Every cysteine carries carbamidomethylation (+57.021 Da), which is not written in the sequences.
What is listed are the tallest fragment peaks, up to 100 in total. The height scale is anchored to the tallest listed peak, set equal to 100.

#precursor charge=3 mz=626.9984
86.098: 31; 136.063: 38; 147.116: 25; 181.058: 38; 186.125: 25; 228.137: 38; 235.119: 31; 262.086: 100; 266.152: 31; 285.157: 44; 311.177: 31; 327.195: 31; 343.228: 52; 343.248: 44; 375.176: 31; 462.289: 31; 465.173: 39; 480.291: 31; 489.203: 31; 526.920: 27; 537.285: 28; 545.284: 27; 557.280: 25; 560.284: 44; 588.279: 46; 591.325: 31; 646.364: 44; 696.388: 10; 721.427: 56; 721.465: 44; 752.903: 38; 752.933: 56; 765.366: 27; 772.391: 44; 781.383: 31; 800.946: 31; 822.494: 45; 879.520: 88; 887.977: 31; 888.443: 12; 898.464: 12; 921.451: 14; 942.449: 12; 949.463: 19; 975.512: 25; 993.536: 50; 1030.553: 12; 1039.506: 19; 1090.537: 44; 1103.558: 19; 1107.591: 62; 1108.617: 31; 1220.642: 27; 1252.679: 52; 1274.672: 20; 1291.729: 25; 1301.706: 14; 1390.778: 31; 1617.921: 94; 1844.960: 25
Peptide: NM[Oxidation]INVALNNGTLQHPVK - 99%
Modified residues: oxidation on M2 | Formula: C80H135N25O25S | Monoisotopic mass: 1877.9782 Da | Mass error: -2.5 ppm | Bonds covered: 12 of 16 | Organism: Escherichia coli | Precursor neutral mass: 1877.973 Da | Stretches of unproven order: N1-M2, A6-L7, L12-Q13, P15-V16
Peaks accounted for:
b2 262.086
y15 1617.921
y8 879.520
y10 1107.591
y6 721.427
y3 343.228
y9 993.536
b5 588.279
y7 822.494
int(NVA) 285.157
a5 560.284
y12^2+ 646.364
b7 772.391
y14^2+ 752.903
b4 489.203
y5-NH3 591.325
y15-NH3^2+ 800.946
y13 1390.778
imm(L/I) 86.098
int(HP) 235.119
b3 375.176
y4 480.291
y10-H2O^2+ 545.284
y1 147.116
y12 1291.729
y12-NH3 1274.672
b10-H2O 1039.506

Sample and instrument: Species: Escherichia coli. Sample details: extract: phosphopeptide enrichment. The digestion used trypsin. The spectra were recorded on TripleTOF 5600.